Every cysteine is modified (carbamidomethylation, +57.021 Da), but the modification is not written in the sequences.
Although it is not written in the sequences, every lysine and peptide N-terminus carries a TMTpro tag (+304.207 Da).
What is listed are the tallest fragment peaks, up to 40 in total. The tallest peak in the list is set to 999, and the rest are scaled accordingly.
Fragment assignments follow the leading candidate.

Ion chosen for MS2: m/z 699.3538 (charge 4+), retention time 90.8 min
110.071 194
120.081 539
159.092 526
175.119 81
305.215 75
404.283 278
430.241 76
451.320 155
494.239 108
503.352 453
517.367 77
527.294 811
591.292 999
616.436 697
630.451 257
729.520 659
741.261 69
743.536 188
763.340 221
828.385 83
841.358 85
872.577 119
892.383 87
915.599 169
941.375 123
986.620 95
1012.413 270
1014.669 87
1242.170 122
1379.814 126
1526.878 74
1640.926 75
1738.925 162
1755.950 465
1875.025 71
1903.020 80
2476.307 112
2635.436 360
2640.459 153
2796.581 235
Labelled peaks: Imm-H 110.071, Imm-F 120.081, Imm-W 159.092, y(1) 175.119, cleaved tag 305.215, b(1) 404.283, y(4)-CH4SO 430.241, y(4) 494.239, b(2) 503.352, y(5)-CH4SO 527.294, y(5) 591.292, b(3) 616.436, b(4) 729.520, y(7) 763.340, y(8)-CH4SO 828.385, y(8) 892.383, b(5) 915.599, b(6) 1014.669, b(9) 1379.814, b(10) 1526.878, b(11) 1640.926, b(12)-NH3 1738.925, b(12) 1755.950, a(13) 1875.025, b(13) 1903.020
Candidate: VVLLWVNNHFNDFEGDPAM[+15.9949]TR 99%
Formula: C120[13C]7H189N31[15N]2O36S | Calculated monoisotopic mass: 2793.3869 Da | Error: -0.3 ppm | Explained intensity: 75% | Backbone bonds with an ion: 15 of 20 | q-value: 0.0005 | Protein: Rap guanine nucleotide exchange factor 2 (Rapgef2, F1M386) | Taxon: Rattus norvegicus | Order taken from the database: N7-H9, G15-D16, A18-T20

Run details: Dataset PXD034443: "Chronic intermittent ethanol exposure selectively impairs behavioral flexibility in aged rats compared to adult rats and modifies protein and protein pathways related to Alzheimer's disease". This sample is of Rattus norvegicus origin. Sample details: material: hippocampus; time: aged (70 weeks old at start); tmt mix: ethanol gavage and water gavage rats; fraction: 5. The protein sample was treated with trypsin for digestion. Tandem mass spectra were obtained on Q Exactive HF.